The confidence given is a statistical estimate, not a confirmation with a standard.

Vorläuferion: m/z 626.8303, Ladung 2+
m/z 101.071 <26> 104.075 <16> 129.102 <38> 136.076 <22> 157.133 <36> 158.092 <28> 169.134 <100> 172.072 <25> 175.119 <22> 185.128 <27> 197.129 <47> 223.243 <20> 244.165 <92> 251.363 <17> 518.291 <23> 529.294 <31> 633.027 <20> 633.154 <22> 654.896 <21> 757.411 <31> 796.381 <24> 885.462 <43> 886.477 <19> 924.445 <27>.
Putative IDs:
1. GNPVQVEGDLPK, probability 90%
Modified residues: none | Elemental formula: C54H89N15O19 | Precursor error: +0.1 ppm | Share of listed intensity explained: 37% | Residues whose order the peaks leave open: G1-N2, P3-V4, V6-E7, G8-L10, P11-K12
Peak assignments: 244.165 is y2, 885.462 is y8, 129.102 is y1-H2O, 757.411 is y7, 529.294 is y5, 101.071 is Imm-Q, 172.072 is b2

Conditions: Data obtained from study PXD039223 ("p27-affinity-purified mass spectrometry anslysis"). Experimental condition: organism: Homo sapiens; strain: HEK293T; material: cells; genotype: overexpression of Flag-tagged p27 (CDKN1B); treatment: IgG control immunoprecipitation; extract: immunoprecipitate. Digestion protease: trypsin. Acquired on Q Exactive HF with HCD.